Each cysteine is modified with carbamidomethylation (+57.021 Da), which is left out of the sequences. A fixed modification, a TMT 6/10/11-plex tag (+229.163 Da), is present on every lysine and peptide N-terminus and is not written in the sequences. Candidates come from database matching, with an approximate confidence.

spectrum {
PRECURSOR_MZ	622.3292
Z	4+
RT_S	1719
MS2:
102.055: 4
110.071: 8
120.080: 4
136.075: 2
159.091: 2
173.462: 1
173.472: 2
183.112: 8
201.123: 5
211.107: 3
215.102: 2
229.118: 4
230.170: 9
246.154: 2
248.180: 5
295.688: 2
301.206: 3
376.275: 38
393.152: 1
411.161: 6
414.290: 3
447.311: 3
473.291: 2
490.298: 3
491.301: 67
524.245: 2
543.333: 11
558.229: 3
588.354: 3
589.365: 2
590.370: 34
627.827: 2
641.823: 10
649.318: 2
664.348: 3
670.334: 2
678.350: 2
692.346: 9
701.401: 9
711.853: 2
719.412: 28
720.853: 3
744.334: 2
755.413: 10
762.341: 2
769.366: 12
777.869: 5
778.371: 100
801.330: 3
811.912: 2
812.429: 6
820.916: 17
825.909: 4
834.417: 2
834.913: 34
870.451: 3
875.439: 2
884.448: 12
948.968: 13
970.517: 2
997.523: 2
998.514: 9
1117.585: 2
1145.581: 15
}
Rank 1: AIEPDGWFHTGDIVEVDK [near certain, 99%]
Molecular formula: C108[13C]8H174N24[15N]2O34
Mass error: -0.7 ppm
Organism: Chaetomium thermophilum
Precursor neutral mass: 2485.288 Da
Stretches of unproven order: P4-D5
Ions assigned:
102.055  immonium E
110.071  immonium H
120.080  immonium F
159.091  immonium W
201.123  int(DI-CO)
215.102  int(VD)
229.118  int(DI)
230.170  whole tag
246.154  y2^2+
295.688  y3^2+
301.206  b1
376.275  y1
411.161  int(HTGD)
414.290  b2
473.291  y2-H2O
491.301  y2
543.333  b3
590.370  y3
641.823  b9^2+
692.346  b10^2+
701.401  y4-H2O
711.853  b11-H2O^2+
719.412  y4
720.853  b11^2+
755.413  b5
769.366  b12-H2O^2+
778.371  b12^2+
812.429  b6
825.909  b13-H2O^2+
834.913  b13^2+
875.439  b14-H2O^2+
884.448  b14^2+
948.968  b15^2+
970.517  a7
998.514  b7
1117.585  a8
1145.581  b8

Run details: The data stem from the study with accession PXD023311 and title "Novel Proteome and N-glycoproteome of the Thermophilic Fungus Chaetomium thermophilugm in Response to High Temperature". The specimen is from Thermochaetoides thermophila. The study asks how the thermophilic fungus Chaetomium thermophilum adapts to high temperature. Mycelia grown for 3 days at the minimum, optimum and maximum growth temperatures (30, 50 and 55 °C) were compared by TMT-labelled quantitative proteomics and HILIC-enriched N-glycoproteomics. The sample: strain: CGMCC 3.17990; material: mycelium; medium: CCM medium; time: 3 days growth; temperature: 30, 50 and 55 °C mixed in one TMT set; fraction: 10. Proteolysis was carried out with trypsin. Note that the data were acquired on Q Exactive Plus with HCD fragmentation.